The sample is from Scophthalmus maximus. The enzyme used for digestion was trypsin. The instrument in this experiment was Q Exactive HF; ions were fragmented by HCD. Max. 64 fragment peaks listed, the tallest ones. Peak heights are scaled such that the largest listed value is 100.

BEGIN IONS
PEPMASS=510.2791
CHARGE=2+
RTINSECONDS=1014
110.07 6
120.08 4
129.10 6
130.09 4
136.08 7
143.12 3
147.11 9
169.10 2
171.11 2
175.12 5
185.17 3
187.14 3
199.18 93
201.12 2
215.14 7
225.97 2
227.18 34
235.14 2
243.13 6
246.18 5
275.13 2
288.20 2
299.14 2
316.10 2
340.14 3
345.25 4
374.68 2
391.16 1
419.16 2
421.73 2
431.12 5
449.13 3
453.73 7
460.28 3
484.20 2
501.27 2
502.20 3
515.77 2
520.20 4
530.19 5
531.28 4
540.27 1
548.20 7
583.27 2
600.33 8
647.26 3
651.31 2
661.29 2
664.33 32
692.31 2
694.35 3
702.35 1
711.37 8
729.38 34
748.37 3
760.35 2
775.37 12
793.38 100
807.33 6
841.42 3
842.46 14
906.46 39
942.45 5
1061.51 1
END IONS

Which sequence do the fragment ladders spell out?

The precursor ion (m/z 510.2791, charge 2+) has a neutral mass of 1018.544 Da.

y series from the C-terminal end, starting value H2O + H+ (19.018):
y1 147.11: +128.09 = K
y2 246.18: +99.07 = V
y3 345.25: +99.07 = V
y4 460.28: +115.03 = D
y6 664.33: +204.05 = tentatively G + M(+15.99), order unknown
y7 793.38: +129.05 = E
y8 906.46: +113.08 = L/I
The whole peptide (MH+) lies 113.09 above the last y ion, matching L/I

What the steps support is LLE{204.05}DVVK; they leave the rest open. Mass does not tell L from I, so L stands for either.

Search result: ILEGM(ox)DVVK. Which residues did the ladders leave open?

204.05 = GM(ox) (calculated 204.057)
Calculated mass 1018.537 Da; observed 1018.544 Da.

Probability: 90%
Fragment ions: y7 (793.38); a2 (199.18); y8 (906.46); b2 (227.18); y7-CH4SO (729.38); y6 (664.33); y8-CH4SO (842.46); y7-H2O (775.37); y1 (147.11); y6-CH4SO (600.33); y8++ (453.73); int(LE-CO) (215.14); y1-H2O (129.10); int(LE) (243.13); y2 (246.18); y1-NH3 (130.09); y3 (345.25); y4 (460.28); int(GM(ox)DV) (419.16); precursor-H2O++ (501.27); y8-CH4SO++ (421.73)